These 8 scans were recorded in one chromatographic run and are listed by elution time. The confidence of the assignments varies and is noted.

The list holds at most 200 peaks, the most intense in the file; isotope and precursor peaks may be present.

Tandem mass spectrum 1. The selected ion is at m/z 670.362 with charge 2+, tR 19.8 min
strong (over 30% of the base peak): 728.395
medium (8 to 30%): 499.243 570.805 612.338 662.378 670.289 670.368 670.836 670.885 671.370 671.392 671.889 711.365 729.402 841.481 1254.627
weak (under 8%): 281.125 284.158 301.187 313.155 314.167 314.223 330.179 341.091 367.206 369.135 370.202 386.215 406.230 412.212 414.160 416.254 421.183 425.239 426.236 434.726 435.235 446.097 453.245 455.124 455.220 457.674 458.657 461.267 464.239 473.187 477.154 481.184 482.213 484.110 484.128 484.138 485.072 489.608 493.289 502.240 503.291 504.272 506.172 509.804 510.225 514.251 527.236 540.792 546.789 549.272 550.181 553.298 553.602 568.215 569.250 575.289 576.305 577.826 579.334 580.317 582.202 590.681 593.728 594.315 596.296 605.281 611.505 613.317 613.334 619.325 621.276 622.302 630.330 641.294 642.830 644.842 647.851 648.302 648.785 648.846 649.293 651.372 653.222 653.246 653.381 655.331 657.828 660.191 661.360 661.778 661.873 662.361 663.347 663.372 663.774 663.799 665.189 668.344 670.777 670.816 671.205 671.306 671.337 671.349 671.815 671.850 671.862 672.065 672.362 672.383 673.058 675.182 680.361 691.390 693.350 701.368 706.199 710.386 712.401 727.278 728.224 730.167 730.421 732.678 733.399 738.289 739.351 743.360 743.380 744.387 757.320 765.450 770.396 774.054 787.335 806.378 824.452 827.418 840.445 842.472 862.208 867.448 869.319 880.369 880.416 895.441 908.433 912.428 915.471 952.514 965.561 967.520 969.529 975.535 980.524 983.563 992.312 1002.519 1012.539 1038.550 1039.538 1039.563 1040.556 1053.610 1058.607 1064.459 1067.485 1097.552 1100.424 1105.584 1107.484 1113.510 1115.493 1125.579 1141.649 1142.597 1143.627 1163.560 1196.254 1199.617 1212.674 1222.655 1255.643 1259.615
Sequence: LSTS[-18.0106]QIPQSQIR (long shot)
Measured neutral mass: 1338.709 Da
What each peak is:
| m/z | ion |
|---|---|
| 284.158 | b3-H2O+ |
| 412.212 | internal TS[-18.0106]QI |
| 416.254 | y3+ |
| 482.213 | b5-NH3+ |
| 499.243 | b5+ |
| 503.291 | y4+ |
| 594.315 | b6-H2O+ |
| 612.338 | b6+ |
| 661.360 | precursor-H2O++ |
| 710.386 | y6-H2O+ |
| 711.365 | y6-NH3+ |
| 728.395 | y6+ |
| 729.402 | y6+ isotope |
| 824.452 | y7-NH3+ |
| 841.481 | y7+ |
| 952.514 | y8-NH3+ |
| 969.529 | y8+ |
| 1038.550 | y9+ |

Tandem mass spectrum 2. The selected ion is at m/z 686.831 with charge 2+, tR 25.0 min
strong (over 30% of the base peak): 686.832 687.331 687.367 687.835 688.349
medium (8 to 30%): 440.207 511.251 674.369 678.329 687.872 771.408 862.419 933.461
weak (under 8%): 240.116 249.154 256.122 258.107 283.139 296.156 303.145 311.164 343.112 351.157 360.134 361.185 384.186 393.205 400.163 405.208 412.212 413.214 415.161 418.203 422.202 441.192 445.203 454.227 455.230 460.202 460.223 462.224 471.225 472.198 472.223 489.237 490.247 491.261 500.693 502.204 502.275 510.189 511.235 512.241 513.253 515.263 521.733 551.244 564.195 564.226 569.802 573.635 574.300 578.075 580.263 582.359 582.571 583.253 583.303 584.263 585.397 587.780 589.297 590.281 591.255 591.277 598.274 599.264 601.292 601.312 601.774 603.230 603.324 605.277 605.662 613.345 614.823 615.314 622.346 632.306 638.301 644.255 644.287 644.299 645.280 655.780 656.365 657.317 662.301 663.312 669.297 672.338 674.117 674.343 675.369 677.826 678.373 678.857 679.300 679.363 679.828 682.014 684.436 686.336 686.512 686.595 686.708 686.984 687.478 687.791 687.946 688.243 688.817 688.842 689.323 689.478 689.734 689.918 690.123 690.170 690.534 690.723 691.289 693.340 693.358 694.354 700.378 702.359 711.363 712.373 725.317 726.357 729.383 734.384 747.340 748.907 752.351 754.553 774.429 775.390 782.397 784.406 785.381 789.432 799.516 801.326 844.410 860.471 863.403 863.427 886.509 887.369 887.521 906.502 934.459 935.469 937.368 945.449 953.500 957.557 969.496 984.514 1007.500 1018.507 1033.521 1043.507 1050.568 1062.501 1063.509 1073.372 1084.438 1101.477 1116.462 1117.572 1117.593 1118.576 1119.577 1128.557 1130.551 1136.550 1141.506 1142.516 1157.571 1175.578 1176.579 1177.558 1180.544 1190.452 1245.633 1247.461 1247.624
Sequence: QS[-18.0106]LEASLAETEGR (very likely)
Modifications: dehydration on S2 | Measured neutral mass: 1371.647 Da
What each peak is:
| m/z | ion |
|---|---|
| 311.164 | b3+ |
| 361.185 | y3+ |
| 412.212 | a4+ |
| 422.202 | b4-H2O+ |
| 440.207 | b4+ |
| 445.203 | y4-NH3+ |
| 462.224 | y4+ |
| 511.251 | b5+ |
| 580.263 | b6-H2O+ |
| 591.277 | y5+ |
| 598.274 | b6+ |
| 644.299 | y6-H2O+ |
| 645.280 | y6-NH3+ |
| 662.301 | y6+ |
| 677.826 | precursor-H2O++ |
| 678.329 | precursor-NH3++ |
| 686.832 | precursor++ |
| 687.331 | precursor++ isotope |
| 693.358 | b7-H2O+ |
| 694.354 | b7-NH3+ |
| 711.363 | b7+ |
| 775.390 | y7+ |
| 782.397 | b8+ |
| 844.410 | y8-H2O+ |
| 862.419 | y8+ |
| 863.427 | y8+ isotope |
| 933.461 | y9+ |
| 934.459 | y9+ isotope |
| 935.469 | y9+ 2nd isotope |
| 1062.501 | y10+ |
| 1063.509 | y10+ isotope |
| 1141.506 | b11+ |
| 1142.516 | b11+ isotope |
| 1157.571 | y11-H2O+ |
| 1175.578 | y11+ |
| 1176.579 | y11+ isotope |
| 1180.544 | b12-H2O+ |

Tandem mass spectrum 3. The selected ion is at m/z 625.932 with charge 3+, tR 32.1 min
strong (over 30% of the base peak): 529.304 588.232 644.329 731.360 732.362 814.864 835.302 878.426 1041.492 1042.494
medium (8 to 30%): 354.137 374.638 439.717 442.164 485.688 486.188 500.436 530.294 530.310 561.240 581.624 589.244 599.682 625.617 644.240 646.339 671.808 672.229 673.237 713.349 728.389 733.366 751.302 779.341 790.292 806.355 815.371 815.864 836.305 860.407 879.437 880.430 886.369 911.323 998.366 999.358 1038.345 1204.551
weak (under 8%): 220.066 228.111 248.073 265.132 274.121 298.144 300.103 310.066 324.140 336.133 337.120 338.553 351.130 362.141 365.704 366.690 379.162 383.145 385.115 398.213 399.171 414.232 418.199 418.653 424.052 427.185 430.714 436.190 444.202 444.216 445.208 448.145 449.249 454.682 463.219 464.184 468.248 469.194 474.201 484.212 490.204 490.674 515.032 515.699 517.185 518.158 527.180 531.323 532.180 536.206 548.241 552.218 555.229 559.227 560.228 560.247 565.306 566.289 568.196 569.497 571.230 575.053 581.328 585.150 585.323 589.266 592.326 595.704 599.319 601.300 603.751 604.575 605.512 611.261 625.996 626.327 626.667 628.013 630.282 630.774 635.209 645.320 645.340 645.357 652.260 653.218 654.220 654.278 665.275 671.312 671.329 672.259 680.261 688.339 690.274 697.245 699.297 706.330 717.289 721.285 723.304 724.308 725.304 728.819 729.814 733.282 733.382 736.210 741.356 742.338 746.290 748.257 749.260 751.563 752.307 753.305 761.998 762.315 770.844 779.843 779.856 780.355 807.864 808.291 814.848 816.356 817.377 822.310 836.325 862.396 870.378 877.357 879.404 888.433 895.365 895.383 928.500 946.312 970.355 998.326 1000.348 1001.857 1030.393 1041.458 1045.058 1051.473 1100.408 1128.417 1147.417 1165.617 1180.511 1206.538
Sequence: SC[+57.0215]ATDHYYFSDLTT[-18.0106]GR (toss-up) or SC[+57.0215]ATDHYYFSDLT[-18.0106]TGR (long shot)
Measured neutral mass: 1874.774 Da
What each peak is (first sequence):
| m/z | ion |
|---|---|
| 298.144 | y3-NH3+ |
| 354.137 | internal TDH |
| 398.213 | y4-H2O+ |
| 430.714 | y8-H2O++ |
| 439.717 | y8++ |
| 448.145 | internal C[+57.0215]ATD |
| 474.201 | internal YYF |
| 490.674 | b8-H2O++ |
| 529.304 | y5+ |
| 530.310 | y5+ isotope |
| 644.240 | a6+ |
| 644.329 | y6+ |
| 671.312 | y11++ |
| 672.229 | b6+ |
| 673.237 | b6+ isotope |
| 713.349 | y7-H2O+ |
| 728.819 | y12++ |
| 731.360 | y7+ |
| 732.362 | y7+ isotope |
| 733.366 | y7+ 2nd isotope |
| 770.844 | y13-NH3++ |
| 779.341 | y13++ |
| 779.843 | y13++ isotope |
| 806.355 | y14-NH3++ |
| 814.864 | y14++ |
| 815.371 | y14++ isotope |
| 835.302 | b7+ |
| 836.305 | b7+ isotope |
| 860.407 | y8-H2O+ |
| 878.426 | y8+ |
| 879.437 | y8+ isotope |
| 886.369 | y15-NH3++ |
| 970.355 | a8+ |
| 998.366 | b8+ |
| 1041.492 | y9+ |
| 1042.494 | y9+ isotope |
| 1204.551 | y10+ |

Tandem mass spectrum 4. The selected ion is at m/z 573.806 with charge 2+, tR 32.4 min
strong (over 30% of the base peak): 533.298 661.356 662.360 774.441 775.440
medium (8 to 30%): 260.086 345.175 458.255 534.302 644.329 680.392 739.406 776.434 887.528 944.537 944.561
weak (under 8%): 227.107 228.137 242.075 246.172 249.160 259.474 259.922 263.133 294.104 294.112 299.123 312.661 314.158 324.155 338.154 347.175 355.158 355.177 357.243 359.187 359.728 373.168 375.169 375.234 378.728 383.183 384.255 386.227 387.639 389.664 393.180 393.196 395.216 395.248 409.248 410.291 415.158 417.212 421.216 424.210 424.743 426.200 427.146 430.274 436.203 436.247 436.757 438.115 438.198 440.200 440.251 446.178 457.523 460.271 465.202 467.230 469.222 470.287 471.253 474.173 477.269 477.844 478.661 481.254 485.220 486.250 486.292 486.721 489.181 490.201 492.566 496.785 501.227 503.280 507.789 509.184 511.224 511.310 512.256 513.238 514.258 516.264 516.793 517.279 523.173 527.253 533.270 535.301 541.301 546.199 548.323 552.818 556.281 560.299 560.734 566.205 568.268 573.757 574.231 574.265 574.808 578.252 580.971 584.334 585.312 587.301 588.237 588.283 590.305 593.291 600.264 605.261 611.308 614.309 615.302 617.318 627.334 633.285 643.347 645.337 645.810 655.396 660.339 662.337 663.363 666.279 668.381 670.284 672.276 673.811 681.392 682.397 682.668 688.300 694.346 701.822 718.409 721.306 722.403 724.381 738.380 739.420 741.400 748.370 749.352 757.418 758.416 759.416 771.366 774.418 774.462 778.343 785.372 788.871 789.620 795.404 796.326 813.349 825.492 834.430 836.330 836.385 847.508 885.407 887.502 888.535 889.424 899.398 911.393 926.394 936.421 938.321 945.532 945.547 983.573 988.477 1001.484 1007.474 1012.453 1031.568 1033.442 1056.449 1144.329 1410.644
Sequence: N[+0.9840]SGLLQGTSIR (near certain)
Modifications: deamidation on N1 | Measured neutral mass: 1145.597 Da
What each peak is:
| m/z | ion |
|---|---|
| 242.075 | b3-H2O+ |
| 260.086 | b3+ |
| 345.175 | a4+ |
| 355.158 | b4-H2O+ |
| 359.187 | internal GTSI |
| 373.168 | b4+ |
| 375.234 | y3+ |
| 378.728 | y7-H2O++ |
| 458.255 | a5+ |
| 469.222 | b5-NH3+ |
| 486.250 | b5+ |
| 507.789 | y10-NH3++ |
| 516.264 | y5-NH3+ |
| 533.298 | y5+ |
| 534.302 | y5+ isotope |
| 535.301 | y5+ 2nd isotope |
| 614.309 | b6+ |
| 643.347 | y6-H2O+ |
| 644.329 | y6-NH3+ |
| 645.337 | y6-NH3+ isotope |
| 661.356 | y6+ |
| 662.360 | y6+ isotope |
| 663.363 | y6+ 2nd isotope |
| 757.418 | y7-NH3+ |
| 774.441 | y7+ |
| 775.440 | y7+ isotope |
| 887.528 | y8+ |
| 888.535 | y8+ isotope |
| 944.561 | y9+ |
| 1031.568 | y10+ |

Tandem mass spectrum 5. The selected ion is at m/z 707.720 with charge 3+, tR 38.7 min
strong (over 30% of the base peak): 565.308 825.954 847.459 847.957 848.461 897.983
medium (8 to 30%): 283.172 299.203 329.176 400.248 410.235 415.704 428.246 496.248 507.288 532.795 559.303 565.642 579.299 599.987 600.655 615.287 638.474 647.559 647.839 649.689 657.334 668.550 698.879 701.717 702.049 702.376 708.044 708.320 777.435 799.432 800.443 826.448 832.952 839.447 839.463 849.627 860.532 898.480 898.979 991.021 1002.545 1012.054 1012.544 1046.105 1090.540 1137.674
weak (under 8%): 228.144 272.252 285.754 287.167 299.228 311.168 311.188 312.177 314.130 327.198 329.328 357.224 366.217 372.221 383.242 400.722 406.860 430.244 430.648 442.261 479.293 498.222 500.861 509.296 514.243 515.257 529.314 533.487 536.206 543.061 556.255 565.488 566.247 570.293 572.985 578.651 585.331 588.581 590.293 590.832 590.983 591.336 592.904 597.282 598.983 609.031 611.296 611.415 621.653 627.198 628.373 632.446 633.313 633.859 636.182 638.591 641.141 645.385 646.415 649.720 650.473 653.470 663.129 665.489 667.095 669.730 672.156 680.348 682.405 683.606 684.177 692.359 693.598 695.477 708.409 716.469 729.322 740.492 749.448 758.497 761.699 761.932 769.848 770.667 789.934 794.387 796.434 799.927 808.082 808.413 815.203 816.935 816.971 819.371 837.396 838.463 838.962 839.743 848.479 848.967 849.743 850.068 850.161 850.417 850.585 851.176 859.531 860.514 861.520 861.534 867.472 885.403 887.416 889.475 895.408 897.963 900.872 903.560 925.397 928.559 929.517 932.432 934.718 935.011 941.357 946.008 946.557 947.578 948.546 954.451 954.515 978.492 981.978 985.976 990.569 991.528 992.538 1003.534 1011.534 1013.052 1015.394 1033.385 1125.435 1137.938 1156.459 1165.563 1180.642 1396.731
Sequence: unknown
Measured neutral mass: 2120.138 Da

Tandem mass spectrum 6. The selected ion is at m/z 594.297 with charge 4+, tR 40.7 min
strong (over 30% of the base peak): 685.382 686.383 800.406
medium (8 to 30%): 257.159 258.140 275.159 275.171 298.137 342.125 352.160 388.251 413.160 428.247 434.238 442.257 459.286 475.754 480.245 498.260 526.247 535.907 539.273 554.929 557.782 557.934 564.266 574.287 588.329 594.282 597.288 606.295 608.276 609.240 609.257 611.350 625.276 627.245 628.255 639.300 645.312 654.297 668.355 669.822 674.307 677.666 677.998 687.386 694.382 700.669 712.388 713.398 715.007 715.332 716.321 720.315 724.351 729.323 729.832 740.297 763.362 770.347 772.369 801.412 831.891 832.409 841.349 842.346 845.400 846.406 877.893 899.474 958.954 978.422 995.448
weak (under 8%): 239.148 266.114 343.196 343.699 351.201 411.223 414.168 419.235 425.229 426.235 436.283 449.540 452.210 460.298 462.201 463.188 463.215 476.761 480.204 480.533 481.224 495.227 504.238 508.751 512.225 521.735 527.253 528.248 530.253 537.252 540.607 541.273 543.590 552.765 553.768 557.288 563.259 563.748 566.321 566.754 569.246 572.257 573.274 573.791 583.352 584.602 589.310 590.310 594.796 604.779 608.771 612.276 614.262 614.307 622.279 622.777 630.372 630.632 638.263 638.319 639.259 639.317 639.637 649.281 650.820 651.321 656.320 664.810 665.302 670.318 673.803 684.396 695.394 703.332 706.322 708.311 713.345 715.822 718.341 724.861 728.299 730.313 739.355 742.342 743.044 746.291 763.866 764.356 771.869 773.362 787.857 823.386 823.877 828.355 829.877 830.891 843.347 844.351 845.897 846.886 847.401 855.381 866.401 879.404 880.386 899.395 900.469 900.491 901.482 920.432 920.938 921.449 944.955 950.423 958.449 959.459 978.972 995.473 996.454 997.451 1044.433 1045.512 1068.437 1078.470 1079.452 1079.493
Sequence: FLT[-18.0106]PGLTHTMEQHVDPEALQK (toss-up) or FLTPGLT[-18.0106]HTMEQHVDPEALQK (long shot)
Measured neutral mass: 2373.159 Da
What each peak is (first sequence):
| m/z | ion |
|---|---|
| 257.159 | y2-H2O+ |
| 258.140 | y2-NH3+ |
| 275.171 | y2+ |
| 298.137 | internal PEA |
| 342.125 | internal DPE |
| 343.196 | y6++ |
| 351.201 | internal LT[-18.0106]PG |
| 352.160 | internal HVD |
| 388.251 | y3+ |
| 411.223 | internal PEAL |
| 413.160 | internal DPEA |
| 425.229 | b8++ |
| 442.257 | y4-NH3+ |
| 459.286 | y4+ |
| 475.754 | b9++ |
| 539.273 | internal PEALQ |
| 541.273 | b10++ |
| 554.929 | y14+++ |
| 573.791 | y10-H2O++ |
| 574.287 | y10-NH3++ |
| 583.352 | a6+ |
| 588.329 | y5+ |
| 611.350 | b6+ |
| 638.319 | y11-H2O++ |
| 639.300 | b17+++ |
| 639.637 | b17+++ isotope |
| 645.312 | y17+++ |
| 668.355 | y6-NH3+ |
| 669.822 | b12++ |
| 670.318 | b12++ isotope |
| 677.666 | y18+++ |
| 677.998 | y18+++ isotope |
| 684.396 | a7+ |
| 685.382 | y6+ |
| 686.383 | y6+ isotope |
| 687.386 | y6+ 2nd isotope |
| 694.382 | b7-H2O+ |
| 700.669 | b19+++ |
| 712.388 | b7+ |
| 729.832 | b13-NH3++ |
| 763.362 | y13++ |
| 763.866 | y13++ isotope |
| 800.406 | y7+ |
| 801.412 | y7+ isotope |
| 831.891 | y14++ |
| 845.400 | b15++ |
| 845.897 | b15++ isotope |
| 846.406 | b15++ 2nd isotope |
| 899.474 | y8+ |
| 900.469 | y8+ isotope |
| 958.449 | b17++ |
| 958.954 | y17-NH3++ |
| 959.459 | y17-NH3++ isotope |

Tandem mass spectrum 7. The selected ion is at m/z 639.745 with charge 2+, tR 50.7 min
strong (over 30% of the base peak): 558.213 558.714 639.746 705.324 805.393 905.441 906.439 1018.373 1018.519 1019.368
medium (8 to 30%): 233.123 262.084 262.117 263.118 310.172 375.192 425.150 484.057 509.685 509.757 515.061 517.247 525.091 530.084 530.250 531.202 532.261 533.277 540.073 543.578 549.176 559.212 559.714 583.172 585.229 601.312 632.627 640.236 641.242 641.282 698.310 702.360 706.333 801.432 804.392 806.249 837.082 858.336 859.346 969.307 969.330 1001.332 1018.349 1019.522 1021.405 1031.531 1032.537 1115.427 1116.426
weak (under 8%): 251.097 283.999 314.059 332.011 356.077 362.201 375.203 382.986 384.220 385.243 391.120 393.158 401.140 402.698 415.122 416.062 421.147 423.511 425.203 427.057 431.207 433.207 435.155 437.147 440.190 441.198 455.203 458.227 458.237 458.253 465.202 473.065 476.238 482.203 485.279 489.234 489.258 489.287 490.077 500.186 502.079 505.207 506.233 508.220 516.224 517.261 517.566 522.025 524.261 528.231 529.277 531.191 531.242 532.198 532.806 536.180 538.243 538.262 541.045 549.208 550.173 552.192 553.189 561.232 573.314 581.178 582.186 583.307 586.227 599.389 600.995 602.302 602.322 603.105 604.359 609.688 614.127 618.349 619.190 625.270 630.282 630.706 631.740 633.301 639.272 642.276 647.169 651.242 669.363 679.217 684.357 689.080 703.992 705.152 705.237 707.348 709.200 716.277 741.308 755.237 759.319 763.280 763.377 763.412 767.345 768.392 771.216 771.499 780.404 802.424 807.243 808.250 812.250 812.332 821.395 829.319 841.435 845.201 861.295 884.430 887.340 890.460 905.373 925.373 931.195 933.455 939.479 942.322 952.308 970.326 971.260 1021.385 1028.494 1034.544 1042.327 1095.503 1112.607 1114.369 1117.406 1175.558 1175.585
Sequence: YPC[+57.0215]C[+57.0215]LC[+57.0215]DYK (near certain)
Modifications: carbamidomethylation on C3, carbamidomethylation on C4 and carbamidomethylation on C6 | Measured neutral mass: 1277.475 Da
What each peak is:
| m/z | ion |
|---|---|
| 233.123 | a2+ |
| 310.172 | y2+ |
| 393.158 | a3+ |
| 421.147 | b3+ |
| 425.203 | y3+ |
| 509.685 | y7++ |
| 531.202 | internal PC[+57.0215]C[+57.0215]L |
| 549.176 | internal C[+57.0215]LC[+57.0215]D |
| 549.208 | y8-H2O++ |
| 558.213 | y8++ |
| 558.714 | y8++ isotope |
| 559.212 | y8++ 2nd isotope |
| 559.714 | y8++ 3rd isotope |
| 581.178 | b4+ |
| 585.229 | y4+ |
| 639.746 | precursor++ |
| 698.310 | y5+ |
| 806.249 | internal PC[+57.0215]C[+57.0215]LC[+57.0215]D |
| 858.336 | y6+ |
| 859.346 | y6+ isotope |
| 969.330 | b7+ |
| 970.326 | b7+ isotope |
| 1001.332 | y7-NH3+ |
| 1018.373 | y7+ |
| 1019.368 | y7+ isotope |
| 1114.369 | b8-H2O+ |
| 1115.427 | y8+ |

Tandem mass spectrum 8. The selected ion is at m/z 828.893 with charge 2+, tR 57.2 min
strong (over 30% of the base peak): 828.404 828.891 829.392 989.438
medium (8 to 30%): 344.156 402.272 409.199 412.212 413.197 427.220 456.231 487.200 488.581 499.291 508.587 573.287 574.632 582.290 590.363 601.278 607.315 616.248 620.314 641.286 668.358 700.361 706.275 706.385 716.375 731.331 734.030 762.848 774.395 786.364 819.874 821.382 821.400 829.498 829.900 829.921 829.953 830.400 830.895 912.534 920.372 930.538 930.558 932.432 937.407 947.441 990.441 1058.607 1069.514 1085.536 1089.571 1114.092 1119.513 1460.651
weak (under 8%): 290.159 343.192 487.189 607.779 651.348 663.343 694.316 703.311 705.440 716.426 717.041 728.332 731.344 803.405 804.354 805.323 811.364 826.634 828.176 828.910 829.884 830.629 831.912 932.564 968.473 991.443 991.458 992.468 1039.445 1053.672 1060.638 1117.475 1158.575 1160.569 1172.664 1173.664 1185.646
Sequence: PVTELQGQTDFEHR (near certain)
Modifications: none | Measured neutral mass: 1655.771 Da
What each peak is:
| m/z | ion |
|---|---|
| 409.199 | b4-H2O+ |
| 427.220 | b4+ |
| 651.348 | b6-NH3+ |
| 668.358 | b6+ |
| 703.311 | y5+ |
| 786.364 | y6-H2O+ |
| 804.354 | y6+ |
| 932.432 | y7+ |
| 989.438 | y8+ |
| 990.441 | y8+ isotope |
| 991.443 | y8+ 2nd isotope |
| 1069.514 | b10+ |
| 1117.475 | y9+ |
| 1460.651 | y12+ |

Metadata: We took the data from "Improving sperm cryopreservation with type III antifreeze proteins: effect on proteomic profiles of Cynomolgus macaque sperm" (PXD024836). Digested with trypsin. Instrument = timsTOF Pro.